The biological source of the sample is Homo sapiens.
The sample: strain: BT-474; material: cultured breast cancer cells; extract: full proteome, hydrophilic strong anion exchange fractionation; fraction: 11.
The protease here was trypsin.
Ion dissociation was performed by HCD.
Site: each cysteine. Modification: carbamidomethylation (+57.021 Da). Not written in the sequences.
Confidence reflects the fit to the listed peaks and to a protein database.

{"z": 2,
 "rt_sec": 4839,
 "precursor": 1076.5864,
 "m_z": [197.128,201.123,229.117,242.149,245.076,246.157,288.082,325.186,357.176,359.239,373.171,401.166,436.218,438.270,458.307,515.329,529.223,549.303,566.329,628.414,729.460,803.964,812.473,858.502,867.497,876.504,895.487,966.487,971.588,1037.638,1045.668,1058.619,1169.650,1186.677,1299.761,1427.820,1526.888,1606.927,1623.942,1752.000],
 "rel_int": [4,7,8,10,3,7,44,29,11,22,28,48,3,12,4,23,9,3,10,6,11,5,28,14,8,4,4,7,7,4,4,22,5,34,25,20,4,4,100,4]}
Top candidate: [Carbamyl]-EDLQPVQIQSLETLGVLAR (prob. 99%)
Theoretical neutral mass: 2151.1535 Da
Precursor mass error: +2.2 ppm
Share of listed intensity explained: 97%
Protein match: Importin-4 (IPO4, Q8TEX9)
Position in protein: 535-553
Precursor neutral mass: 2151.158 Da
Annotation: 197.128 int. PV; 201.123 int. SL; 229.117 int. DL; 242.149 int. LQ; 246.157 y2; 288.082 b2; 325.186 int. QPV; 357.176 int. DLQ; 359.239 y3; 373.171 a3; 401.166 b3; 438.270 int. LQPV; 458.307 y4; 515.329 y5; 529.223 b4; 566.329 int. PVQIQ; 628.414 y6; 729.460 y7; 803.964 y15-NH3++; 812.473 y15++; 858.502 y8; 867.497 y16-H2O++; 876.504 y16++; 966.487 b8; 971.588 y9; 1058.619 y10; 1169.650 y11-NH3; 1186.677 y11; 1299.761 y12; 1427.820 y13; 1526.888 y14; 1606.927 y15-NH3; 1623.942 y15; 1752.000 y16